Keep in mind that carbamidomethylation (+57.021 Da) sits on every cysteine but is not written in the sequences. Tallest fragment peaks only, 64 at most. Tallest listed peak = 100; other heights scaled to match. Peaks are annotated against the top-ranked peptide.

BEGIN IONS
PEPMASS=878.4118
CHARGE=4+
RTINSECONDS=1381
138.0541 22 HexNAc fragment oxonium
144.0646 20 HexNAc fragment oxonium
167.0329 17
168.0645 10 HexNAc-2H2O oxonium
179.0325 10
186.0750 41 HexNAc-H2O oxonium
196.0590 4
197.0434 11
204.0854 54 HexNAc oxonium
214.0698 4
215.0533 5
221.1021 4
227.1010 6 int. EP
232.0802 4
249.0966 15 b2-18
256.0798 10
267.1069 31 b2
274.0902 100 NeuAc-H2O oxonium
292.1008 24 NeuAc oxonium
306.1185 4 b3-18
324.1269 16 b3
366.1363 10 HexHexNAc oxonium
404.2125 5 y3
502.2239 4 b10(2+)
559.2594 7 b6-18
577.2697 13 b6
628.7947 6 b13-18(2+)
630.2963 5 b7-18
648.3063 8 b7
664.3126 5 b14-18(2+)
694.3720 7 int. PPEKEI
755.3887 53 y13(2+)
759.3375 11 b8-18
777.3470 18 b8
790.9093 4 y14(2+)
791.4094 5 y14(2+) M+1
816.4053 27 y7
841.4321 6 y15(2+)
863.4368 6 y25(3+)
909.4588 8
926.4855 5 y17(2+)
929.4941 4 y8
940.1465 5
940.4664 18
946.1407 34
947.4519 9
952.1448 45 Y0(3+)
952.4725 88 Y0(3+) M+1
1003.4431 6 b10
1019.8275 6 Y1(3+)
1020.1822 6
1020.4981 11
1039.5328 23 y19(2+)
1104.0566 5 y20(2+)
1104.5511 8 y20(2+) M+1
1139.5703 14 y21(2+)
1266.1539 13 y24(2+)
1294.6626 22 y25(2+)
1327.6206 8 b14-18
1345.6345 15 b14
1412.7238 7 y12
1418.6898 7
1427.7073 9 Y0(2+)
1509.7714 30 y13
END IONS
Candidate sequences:
#1 EHGPGVAEPEVATAPPEKEIPSLDQEK + O-linked sugar of composition HexNAc1Hex1NeuAc1 (+656.228 Da) (site open) - high

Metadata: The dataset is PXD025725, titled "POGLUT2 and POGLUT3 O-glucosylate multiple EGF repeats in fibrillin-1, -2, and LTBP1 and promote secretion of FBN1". The sample under study is from Homo sapiens. Conditions of this sample: strain: HEK293T; material: recombinant protein purified from conditioned medium; genotype: wild type; protein: LTBP1. Protease: trypsin. The mass spectrometer used was Q Exactive, with HCD as the fragmentation method.